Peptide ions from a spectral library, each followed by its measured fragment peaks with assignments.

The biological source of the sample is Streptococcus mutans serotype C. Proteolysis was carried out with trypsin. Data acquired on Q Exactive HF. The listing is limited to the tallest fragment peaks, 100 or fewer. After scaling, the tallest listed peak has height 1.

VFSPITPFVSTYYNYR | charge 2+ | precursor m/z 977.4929
136.076|0.09 "imm(Y)";
175.119|0.03 "y1";
183.149|0.15 "PI-CO internal";
185.092|0.03 "SP internal";
185.129|0.02;
185.165|0.02;
211.145|0.15 "PI internal";
214.086|0.03;
217.177|0.13;
219.150|0.10 "a2";
229.154|0.08;
245.129|0.04 "PF internal";
247.144|0.05 "b2";
280.165|0.04 "SPI-H2O internal";
294.182|0.08 "PIT-H2O internal";
298.176|0.03 "SPI internal";
300.154|0.03;
303.658|0.10;
310.218|0.03;
312.192|0.10 "PIT internal";
333.176|0.04;
381.211|0.03;
399.231|0.03;
538.339|0.03;
589.288|0.03;
595.309|0.04;
634.352|0.10;
635.391|0.03;
673.317|0.04;
710.334|0.04;
846.481|0.12;
864.488|0.03;
879.392|0.08 "y6";
959.558|0.03;
966.436|0.22 "y7";
1065.490|0.10 "y8";
1066.521|0.03;
1108.549|0.03;
1109.531|0.04;
1212.563|0.05 "y9";
1292.603|0.03 "y10-NH3";
1309.262|0.04;
1309.619|1.00 "y10";
1366.630|0.03;
1410.672|0.23 "y11";
1411.643|0.11;
1620.773|0.10;
1707.829|0.03 "y14"
Estimated probability: 99%

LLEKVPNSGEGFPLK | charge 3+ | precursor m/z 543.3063
115.087|0.03;
120.081|0.41 "imm(F)";
129.066|0.04;
129.102|0.96 "y1-H2O";
129.112|0.04;
130.086|0.17 "y1-NH3";
136.075|0.29;
143.118|0.05;
147.113|0.32 "y1";
157.133|0.03;
159.077|0.05 "GE-CO internal";
169.134|0.04 "VP-CO internal";
171.113|0.04;
173.128|0.05;
175.119|0.11;
183.112|0.04;
183.149|0.12 "PL-CO internal";
187.072|0.04 "GE internal";
187.144|0.03;
197.128|0.05 "VP internal";
199.180|0.71 "a2";
201.123|0.12;
211.143|0.09 "PL internal";
212.104|0.05 "PN internal";
215.139|0.10 "LE-CO internal";
217.034|0.22;
227.068|0.03;
227.176|0.17 "b2";
229.119|0.14;
240.134|0.41 "EK-H2O internal";
243.134|0.05 "LE internal";
244.093|0.05 "GEG internal";
256.167|0.05;
258.144|0.20 "EK internal";
260.197|0.10 "y2";
299.135|0.03 "PNS internal";
303.657|0.09;
339.202|0.10;
357.205|0.32;
357.256|0.43 "y3";
371.227|0.04 "LEK internal";
447.234|0.04;
452.290|0.05;
470.299|0.20 "LEKV internal";
483.255|0.03;
504.316|0.04 "y4";
523.273|0.04 "y10++";
561.332|0.21 "y5";
583.383|0.11 "b5";
620.842|0.04;
661.288|0.05;
689.286|0.04;
747.393|0.14 "y7";
751.428|0.04;
758.460|0.09;
834.435|0.15 "y8";
857.522|0.11;
858.501|0.12;
948.478|0.14 "y9";
973.538|0.04;
1027.514|0.06 "y10-H2O";
1028.505|0.15 "y10-NH3";
1045.530|1.00 "y10";
1144.601|0.12 "y11";
1209.612|0.04
Estimated probability: 99%